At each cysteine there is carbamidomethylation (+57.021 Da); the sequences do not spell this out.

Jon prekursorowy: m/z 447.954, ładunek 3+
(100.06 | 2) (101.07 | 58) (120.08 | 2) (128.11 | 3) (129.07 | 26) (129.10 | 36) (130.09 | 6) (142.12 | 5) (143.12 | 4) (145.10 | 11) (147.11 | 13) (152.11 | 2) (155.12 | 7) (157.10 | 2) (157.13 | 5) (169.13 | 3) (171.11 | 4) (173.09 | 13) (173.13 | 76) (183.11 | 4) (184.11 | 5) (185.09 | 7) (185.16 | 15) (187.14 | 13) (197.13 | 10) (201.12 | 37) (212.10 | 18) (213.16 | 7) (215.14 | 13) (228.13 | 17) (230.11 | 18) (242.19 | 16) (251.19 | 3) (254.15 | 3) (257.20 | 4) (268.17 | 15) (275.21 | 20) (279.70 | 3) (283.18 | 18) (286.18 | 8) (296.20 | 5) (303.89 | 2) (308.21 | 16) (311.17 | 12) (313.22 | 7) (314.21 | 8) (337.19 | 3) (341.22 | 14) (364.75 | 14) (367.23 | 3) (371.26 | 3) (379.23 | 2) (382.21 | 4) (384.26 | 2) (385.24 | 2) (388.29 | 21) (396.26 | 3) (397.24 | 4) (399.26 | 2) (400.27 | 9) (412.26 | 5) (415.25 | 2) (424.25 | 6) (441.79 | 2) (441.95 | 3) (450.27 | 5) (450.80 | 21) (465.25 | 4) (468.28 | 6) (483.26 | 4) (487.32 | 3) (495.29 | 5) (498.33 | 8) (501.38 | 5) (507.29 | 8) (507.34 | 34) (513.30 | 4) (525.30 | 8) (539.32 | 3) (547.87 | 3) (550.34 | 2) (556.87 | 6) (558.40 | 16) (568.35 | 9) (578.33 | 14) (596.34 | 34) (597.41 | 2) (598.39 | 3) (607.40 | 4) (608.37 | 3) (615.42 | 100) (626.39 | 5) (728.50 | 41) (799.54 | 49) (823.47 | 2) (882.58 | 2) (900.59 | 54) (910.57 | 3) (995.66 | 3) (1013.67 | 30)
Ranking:
#1 GATVLTALGGILKK | firm
Modified residues: none | Bond coverage: 12 of 13 | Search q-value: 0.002 | Protein: Myoglobin (MB, P02144) | Protein positions: 66-79 | Organism: Homo sapiens | Cleavage: one end was not made by the enzyme | Stretches of unproven order: G1-A2
What each peak is:
* 147.11 = y1+
* 275.21 = y2+
* 388.29 = y3+
* 501.38 = y4+
* 251.19 = y4++
* 558.40 = y5+
* 279.70 = y5++
* 615.42 = y6+
* 308.21 = y6++
* 728.50 = y7+
* 364.75 = y7++
* 799.54 = y8+
* 400.27 = y8++
* 900.59 = y9+
* 450.80 = y9++
* 1013.67 = y10+
* 507.34 = y10++
* 556.87 = y11++
* 607.40 = y12++
* 129.07 = b2+
* 230.11 = b3+
* 129.10 = y1-H2O+
* 130.09 = y1-NH3+
* 257.20 = y2-H2O+
* 371.26 = y3-NH3+
* 598.39 = y6-NH3+
* 882.58 = y9-H2O+
* 441.79 = y9-H2O++
* 995.66 = y10-H2O+
* 498.33 = y10-H2O++
* 547.87 = y11-H2O++
* 212.10 = b3-H2O+
* 311.17 = b4-H2O+
* 424.25 = b5-H2O+
* 525.30 = b6-H2O+
* 596.34 = b7-H2O+
* 823.47 = b10-H2O+
* 101.07 = a2+
* 441.95 = p-H2O+++
* 143.12 = int LG-CO
* 145.10 = int AT-CO
* 171.11 = int LG
* 173.09 = int AT
* 173.13 = int TV-CO
* 183.11 = int TV-H2O
* 185.16 = int VL-CO
* 187.14 = int LT-CO
* 197.13 = int LT-H2O
* 201.12 = int TV
* 213.16 = int VL
* 215.14 = int LT
* 228.13 = int LGG
* 242.19 = int LK
* 268.17 = int LTA-H2O
* 286.18 = int LTA
* 296.20 = int TVL-H2O
* 314.21 = int TVL
* 341.22 = int LGGI
* 385.24 = int ATVL
* 399.26 = int LTAL
* 415.25 = int TVLT

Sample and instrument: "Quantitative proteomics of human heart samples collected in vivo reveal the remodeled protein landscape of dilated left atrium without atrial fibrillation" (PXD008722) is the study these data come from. The biological source of the sample is Homo sapiens. Sample details: material: right atrium biopsy; clinical group: mitral valve regurgitation; fraction: 7. The digesting enzyme was trypsin. How were the spectra acquired? On Q Exactive, using HCD.